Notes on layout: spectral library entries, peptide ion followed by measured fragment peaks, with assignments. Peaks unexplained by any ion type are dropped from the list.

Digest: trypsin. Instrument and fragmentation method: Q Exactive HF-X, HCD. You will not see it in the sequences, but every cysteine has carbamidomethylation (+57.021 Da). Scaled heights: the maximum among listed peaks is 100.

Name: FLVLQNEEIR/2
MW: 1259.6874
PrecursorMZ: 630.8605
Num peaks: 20
101.073 6 imm Q
102.057 8 imm E
120.083 85 imm F
175.121 31 y1
185.167 24 internal-LV-CO
213.163 32 internal-LV
233.168 90 a2
242.152 5 internal-LQ
261.163 100 b2
288.207 11 y2
326.248 21 internal-LVL
360.233 27 b3
417.253 7 y3
451.245 5 y7++
546.296 6 y4
660.340 28 y5
770.388 6 y6-H2O
788.399 45 y6
901.485 72 y7
1000.555 61 y8
Confidence: 99%

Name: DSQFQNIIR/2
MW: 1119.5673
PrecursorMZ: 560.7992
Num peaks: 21
101.073 73 imm Q
120.083 23 imm F
175.074 34 a2
175.121 49 y1
185.058 18 b2-H2O
198.089 5 internal-SQ-H2O
203.069 19 b2
216.101 8 internal-SQ
276.139 7 internal-QF
288.207 38 y2
313.118 32 b3-H2O
331.129 18 b3
401.292 16 y3
478.199 9 b4
515.337 49 y4
626.372 12 y5-NH3
643.397 73 y5
773.446 7 y6-NH3
790.468 100 y6
901.501 19 y7-NH3
918.527 16 y7
Confidence: 99%

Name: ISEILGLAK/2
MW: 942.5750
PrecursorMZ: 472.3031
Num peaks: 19
102.056 8 imm E
129.104 19 y1-H2O
130.088 8 y1-NH3
147.115 18 y1
173.131 43 a2
183.115 11 b2-H2O
201.126 78 b2
218.153 14 y2
284.201 7 internal-ILG
312.159 14 b3-H2O
330.169 14 b3
388.259 29 y4
501.346 30 y5
613.363 6 b6
614.437 24 y6
725.467 9 y7-H2O
743.477 41 y7
812.500 9 y8-H2O
830.512 100 y8
Confidence: 99%

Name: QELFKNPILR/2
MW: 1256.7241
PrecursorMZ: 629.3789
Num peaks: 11
120.083 100 imm F
175.121 23 y1
258.109 9 b2
371.196 9 b3
518.270 11 b4
612.390 20 y5
620.373 39 precursor-H2O++
620.868 54 precursor-NH3++
740.474 14 y6
887.556 17 y7
1000.624 9 y8
Confidence: 98%

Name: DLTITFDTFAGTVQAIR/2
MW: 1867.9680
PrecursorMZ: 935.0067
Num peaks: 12
175.122 46 y1
229.121 53 b2
312.160 100 b3-H2O
330.170 72 b3
425.246 51 b4-H2O
744.451 84 y7
815.489 70 y8
962.561 49 y9
1063.599 43 y10
1178.630 77 y11
1325.695 57 y12
1426.753 90 y13
Confidence: 99%